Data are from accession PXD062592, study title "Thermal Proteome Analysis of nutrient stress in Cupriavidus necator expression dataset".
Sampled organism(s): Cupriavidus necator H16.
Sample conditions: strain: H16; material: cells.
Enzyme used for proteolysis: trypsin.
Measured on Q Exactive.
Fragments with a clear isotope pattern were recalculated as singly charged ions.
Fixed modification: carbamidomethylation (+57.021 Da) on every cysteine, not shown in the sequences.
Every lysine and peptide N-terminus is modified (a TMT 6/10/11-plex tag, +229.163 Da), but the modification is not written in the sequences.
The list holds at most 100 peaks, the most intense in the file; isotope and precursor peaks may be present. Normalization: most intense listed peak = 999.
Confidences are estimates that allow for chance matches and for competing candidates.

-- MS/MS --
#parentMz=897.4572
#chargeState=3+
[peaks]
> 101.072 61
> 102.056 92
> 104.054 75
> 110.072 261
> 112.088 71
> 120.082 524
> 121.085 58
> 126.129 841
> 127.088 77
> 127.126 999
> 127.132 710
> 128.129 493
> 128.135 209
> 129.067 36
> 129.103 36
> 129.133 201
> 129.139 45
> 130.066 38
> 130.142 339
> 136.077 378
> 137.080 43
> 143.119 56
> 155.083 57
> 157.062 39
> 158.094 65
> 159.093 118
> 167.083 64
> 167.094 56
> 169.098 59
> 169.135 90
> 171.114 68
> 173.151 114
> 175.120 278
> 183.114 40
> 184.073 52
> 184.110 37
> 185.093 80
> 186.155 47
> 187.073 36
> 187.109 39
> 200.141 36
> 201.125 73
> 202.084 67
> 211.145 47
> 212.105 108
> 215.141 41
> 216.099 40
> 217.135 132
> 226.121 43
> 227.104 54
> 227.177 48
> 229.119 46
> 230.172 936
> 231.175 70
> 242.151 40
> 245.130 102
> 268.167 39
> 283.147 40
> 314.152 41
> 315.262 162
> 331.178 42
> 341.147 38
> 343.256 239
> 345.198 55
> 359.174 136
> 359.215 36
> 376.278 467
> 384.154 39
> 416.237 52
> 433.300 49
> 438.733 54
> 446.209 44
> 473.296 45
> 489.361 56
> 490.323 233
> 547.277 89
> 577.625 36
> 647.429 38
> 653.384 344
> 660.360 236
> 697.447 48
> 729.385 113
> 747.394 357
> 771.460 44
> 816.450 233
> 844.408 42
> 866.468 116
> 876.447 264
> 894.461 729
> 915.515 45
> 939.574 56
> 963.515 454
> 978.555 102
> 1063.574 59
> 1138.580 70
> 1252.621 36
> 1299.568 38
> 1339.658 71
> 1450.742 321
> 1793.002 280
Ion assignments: y1 at 376.278, y2 at 490.323, y3 at 653.384, y4 at 816.450, y5 at 963.515, b2 at 416.237, b3 at 547.277, b4 at 660.360, b5 at 747.394, b6 at 894.461, b8 at 1138.580, b9 at 1252.621, b10 at 1339.658, y2-NH3 at 473.296, b5-H2O at 729.385, b6-H2O at 876.447, a6 at 866.468, int(LS-H2O) at 183.114, int(NS-H2O) at 184.073, int(LS) at 201.125, int(NS) at 202.084, int(FP-CO) at 217.135, int(FP) at 245.130, int(PFN) at 359.174, int(PFNS) at 446.209, E immonium at 102.056, M immonium at 104.054, F immonium at 120.082, Y immonium at 136.077, whole tag at 230.172, tag reporter at 126.129, tag reporter at 127.126, tag reporter at 127.132, tag reporter at 128.129, tag reporter at 128.135, tag reporter at 129.133, tag reporter at 129.139, tag reporter at 130.142, F immonium M+1 at 121.085, Y immonium M+1 at 137.080, whole tag M+1 at 231.175
Shortlist:
  GEMLSFPFNSSTTVFYYNK (very strong, 99%)
Calculated monoisotopic mass: 2689.3504 Da
Error: -0.2 ppm
Share of listed intensity explained: 71%
Organism: Cupriavidus necator
Neutral mass: 2689.350 Da
Residues whose order the peaks leave open: G1-E2, P7-F8, S11-V14